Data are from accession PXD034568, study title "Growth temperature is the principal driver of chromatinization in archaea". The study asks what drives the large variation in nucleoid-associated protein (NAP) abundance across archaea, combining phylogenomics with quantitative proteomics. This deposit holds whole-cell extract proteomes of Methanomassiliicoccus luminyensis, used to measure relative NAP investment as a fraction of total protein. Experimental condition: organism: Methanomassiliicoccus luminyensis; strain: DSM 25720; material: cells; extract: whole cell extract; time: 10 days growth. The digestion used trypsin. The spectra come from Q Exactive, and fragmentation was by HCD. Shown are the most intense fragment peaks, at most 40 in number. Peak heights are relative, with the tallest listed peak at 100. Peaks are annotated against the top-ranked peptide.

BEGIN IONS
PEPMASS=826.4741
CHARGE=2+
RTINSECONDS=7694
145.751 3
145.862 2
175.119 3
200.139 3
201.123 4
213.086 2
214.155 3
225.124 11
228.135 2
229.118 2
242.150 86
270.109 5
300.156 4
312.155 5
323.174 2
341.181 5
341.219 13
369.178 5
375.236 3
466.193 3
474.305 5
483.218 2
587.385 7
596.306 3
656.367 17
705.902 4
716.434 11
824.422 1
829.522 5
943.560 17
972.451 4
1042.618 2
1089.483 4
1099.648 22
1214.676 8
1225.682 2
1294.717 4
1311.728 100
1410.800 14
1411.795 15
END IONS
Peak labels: 375.24 y3 +LRS; 474.31 y4 +V; 587.39 y5 +I; 716.43 y6 +E; 829.52 y7 +I; 943.56 y8 +N; 1042.62 y9 +V; 1099.65 y10 +G; 1214.68 y11 +D; 1311.73 y12 +P; 656.37 y12 2+; 1410.80 y13 +V; 705.90 y13 2+; 242.15 b2 +IQ; 341.22 b3 +V; 225.12 b2-NH3; 214.16 a2; 200.14 int QV-CO; 213.09 int PD; 228.14 int QV; 270.11 int PDG; 312.16 int VPD; 369.18 int VPDG; 483.22 int PDGVN; 596.31 int PDGVNI; 1411.80 y13 isotope
Likeliest peptide: IQVPDGVNIEIVLRS
Estimated confidence: 0.99
Modified residues: none | Molecular formula: C73H126N20O23 | Monoisotopic mass: 1650.9305 Da | Mass error: +1.9 ppm | Intensity explained: 90% | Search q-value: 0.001 | Precursor neutral mass: 1650.934 Da